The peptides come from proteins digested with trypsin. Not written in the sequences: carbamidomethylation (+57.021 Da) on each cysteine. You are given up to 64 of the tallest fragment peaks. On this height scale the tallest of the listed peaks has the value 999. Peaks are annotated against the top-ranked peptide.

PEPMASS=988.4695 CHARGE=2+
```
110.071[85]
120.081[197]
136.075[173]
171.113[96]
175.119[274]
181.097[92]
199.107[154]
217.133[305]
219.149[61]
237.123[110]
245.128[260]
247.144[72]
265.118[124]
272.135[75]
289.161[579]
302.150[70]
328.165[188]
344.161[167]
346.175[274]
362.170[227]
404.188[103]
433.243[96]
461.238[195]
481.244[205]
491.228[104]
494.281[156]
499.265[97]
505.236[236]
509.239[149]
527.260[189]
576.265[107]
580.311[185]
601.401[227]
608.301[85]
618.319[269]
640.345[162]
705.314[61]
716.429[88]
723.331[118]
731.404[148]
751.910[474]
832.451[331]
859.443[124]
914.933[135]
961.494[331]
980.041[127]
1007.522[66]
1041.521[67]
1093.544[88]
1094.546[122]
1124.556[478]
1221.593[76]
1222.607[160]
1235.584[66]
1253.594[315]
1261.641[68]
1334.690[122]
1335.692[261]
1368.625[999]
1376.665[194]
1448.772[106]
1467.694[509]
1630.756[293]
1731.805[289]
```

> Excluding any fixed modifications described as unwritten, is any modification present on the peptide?
Modifications to report: none.

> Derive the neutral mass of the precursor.
A neutral mass of 1974.924 Da follows from (m/z − 1.00728) × 2.

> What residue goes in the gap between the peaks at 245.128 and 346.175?
With a residue mass of 101.048, threonine (T) matches the gap of 101.047.

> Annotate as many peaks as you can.
m/z 175.119: y1 +R
m/z 289.161: y2 +N
m/z 404.188: y3 +D
m/z 505.236: y4 +T
m/z 618.319: y5 +L
m/z 731.404: y6 +L
m/z 832.451: y7 +T
m/z 961.494: y8 +E
m/z 1124.556: y9 +Y
m/z 1253.594: y10 +E
m/z 1368.625: y11 +D
m/z 1467.694: y12 +V
m/z 1630.756: y13 +Y
m/z 1731.805: y14 +T
m/z 914.933: y15++ +P
m/z 245.128: b2 +FP
m/z 346.175: b3 +T
m/z 509.239: b4 +Y
m/z 608.301: b5 +V
m/z 723.331: b6 +D
m/z 272.135: y2-NH3
m/z 1235.584: y10-H2O
m/z 328.165: b3-H2O
m/z 491.228: b4-H2O
m/z 217.133: a2
m/z 481.244: a4
m/z 580.311: a5
m/z 171.113: internal PT-CO
m/z 181.097: internal PT-H2O
m/z 199.107: internal PT
m/z 237.123: internal TY-CO
m/z 265.118: internal TY
m/z 344.161: internal PTY-H2O
m/z 362.170: internal PTY
m/z 461.238: internal PTYV
m/z 576.265: internal PTYVD
m/z 120.081: immonium F
m/z 136.075: immonium Y

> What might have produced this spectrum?
1. FPTYVDEYETLLTDNR (99%)

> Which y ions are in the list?
y1, y2, y3, y4, y5, y6, y7, y8, y9, y10, y11, y12, y13, y14 and y15.

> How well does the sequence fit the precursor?
Error in ppm: +1.7 (calculated m/z 988.4678).

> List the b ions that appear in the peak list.
b2, b3, b4, b5 and b6.

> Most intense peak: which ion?
The identity of the m/z 1368.625 peak is y11: the last 11 residues (DEYETLLTDNR), charge 1+.